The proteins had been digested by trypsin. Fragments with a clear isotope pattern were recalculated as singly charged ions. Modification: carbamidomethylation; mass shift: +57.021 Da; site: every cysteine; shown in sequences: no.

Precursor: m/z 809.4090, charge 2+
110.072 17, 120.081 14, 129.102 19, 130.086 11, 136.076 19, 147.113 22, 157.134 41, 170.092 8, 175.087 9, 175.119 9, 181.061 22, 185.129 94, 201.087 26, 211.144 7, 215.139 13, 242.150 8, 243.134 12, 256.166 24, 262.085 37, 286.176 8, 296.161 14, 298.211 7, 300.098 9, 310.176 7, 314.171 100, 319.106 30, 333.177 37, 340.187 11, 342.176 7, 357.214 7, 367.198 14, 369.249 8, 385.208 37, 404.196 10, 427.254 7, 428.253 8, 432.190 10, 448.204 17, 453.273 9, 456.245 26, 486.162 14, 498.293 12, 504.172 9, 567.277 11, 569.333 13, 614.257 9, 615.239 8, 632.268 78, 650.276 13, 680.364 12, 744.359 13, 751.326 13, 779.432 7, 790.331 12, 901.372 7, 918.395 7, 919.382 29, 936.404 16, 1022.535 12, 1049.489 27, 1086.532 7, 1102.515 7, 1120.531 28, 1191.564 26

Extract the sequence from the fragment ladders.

The precursor m/z of 809.4090 at charge 2+ translates to a neutral mass of 1616.803 Da.

y ions in order from the C-terminus, measured from water plus a proton (19.018):
y1 147.113: +128.095 = K
y ion 333.177: +186.064 = perhaps W, or A + D, or E + G (order unknown)
y ion 448.204: +115.027 = D
y ion 650.276: +202.072 = perhaps A + M, or D + S (order unknown)
y ion 751.326: +101.050 = T
y ion 936.404: +185.078 = perhaps A + N, or G + Q (order unknown)
y ion 1049.489: +113.085 = L/I
y ion 1120.531: +71.042 = A
y ion 1191.564: +71.033 = A
The last y ion falls 426.25 short of MH+, which corresponds to residues not identified by this step

b ladder, starting at 1.007 for a proton, read from the N-terminus:
b2 185.129: +184.122 = perhaps A + L/I (order unknown)
b3 314.171: +129.042 = E
b4 427.254: +113.083 = L/I
b5 498.293: +71.039 = A
b6 569.333: +71.040 = A

These singly charged ions give only part of the sequence: <184.122>ELAAL<185.078>T<202.072>D<186.064>K. Leu and Ile weigh the same, so both are written L.

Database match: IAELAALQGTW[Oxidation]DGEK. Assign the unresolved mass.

Gap 184.122 -> IA (184.121)
Gap 185.078 -> QG (185.080)
Gap 202.072 -> W[Oxidation] (202.074)
Gap 186.064 -> GE (186.064)
Total: 1616.805 Da calculated, 1616.803 Da from the precursor.

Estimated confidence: high, 90%
Peak assignments:
  129.102 y1-H2O
  130.086 y1-NH3
  147.113 y1
  157.134 a2
  185.129 b2
  201.087 int AE
  215.139 int EL-CO
  242.150 int LQ
  243.134 int EL
  256.166 int LAA
  286.176 a3
  296.161 b3-H2O
  314.171 b3
  333.177 y3
  369.249 int LAAL
  385.208 int AELA
  427.254 b4
  448.204 y4
  498.293 b5
  504.172 int W[Oxidation]DGE
  569.333 b6
  632.268 y5-H2O
  650.276 y5
  744.359 y14-NH3^2+
  751.326 y6
  790.331 y7-H2O
  918.395 y8-H2O
  919.382 y8-NH3
  936.404 y8
  1049.489 y9
  1102.515 y10-H2O
  1120.531 y10
  1191.564 y11